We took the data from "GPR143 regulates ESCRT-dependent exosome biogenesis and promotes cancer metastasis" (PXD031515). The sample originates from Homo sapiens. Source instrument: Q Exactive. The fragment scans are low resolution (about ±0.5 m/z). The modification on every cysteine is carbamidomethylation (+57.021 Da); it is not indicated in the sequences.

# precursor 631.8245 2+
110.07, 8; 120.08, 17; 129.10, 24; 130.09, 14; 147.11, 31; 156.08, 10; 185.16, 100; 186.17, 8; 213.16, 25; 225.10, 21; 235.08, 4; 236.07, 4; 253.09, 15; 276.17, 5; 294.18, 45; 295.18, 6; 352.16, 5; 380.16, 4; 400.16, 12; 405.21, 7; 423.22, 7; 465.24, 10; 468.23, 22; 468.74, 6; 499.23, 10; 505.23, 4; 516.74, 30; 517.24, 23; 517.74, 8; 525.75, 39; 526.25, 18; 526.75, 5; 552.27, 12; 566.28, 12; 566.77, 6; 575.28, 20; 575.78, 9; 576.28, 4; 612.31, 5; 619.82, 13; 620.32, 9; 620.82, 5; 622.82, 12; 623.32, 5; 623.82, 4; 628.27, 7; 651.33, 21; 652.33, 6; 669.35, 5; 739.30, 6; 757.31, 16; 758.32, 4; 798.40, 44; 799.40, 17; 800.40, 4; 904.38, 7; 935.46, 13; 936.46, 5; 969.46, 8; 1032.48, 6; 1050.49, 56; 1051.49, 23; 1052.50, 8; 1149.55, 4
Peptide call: TKPQQKEEM[Oxidation]K
Confidence: 0.50
Next best: TKQPQKEEM[Oxidation]K (confidence 0.20)
Neutral mass: 1261.634 Da
Annotated peaks, taking the likeliest candidate: y1-H2O = 129.10, y1 = 147.11, b2-NH3 = 213.16, y2-H2O = 276.17, y2 = 294.18, y3-H2O = 405.21, y3 = 423.22, y7^2+ = 468.74, y8^2+ = 517.24, y4 = 552.27, b5-NH3 = 566.28, parent-H2O^2+ = 622.82, b8 = 969.46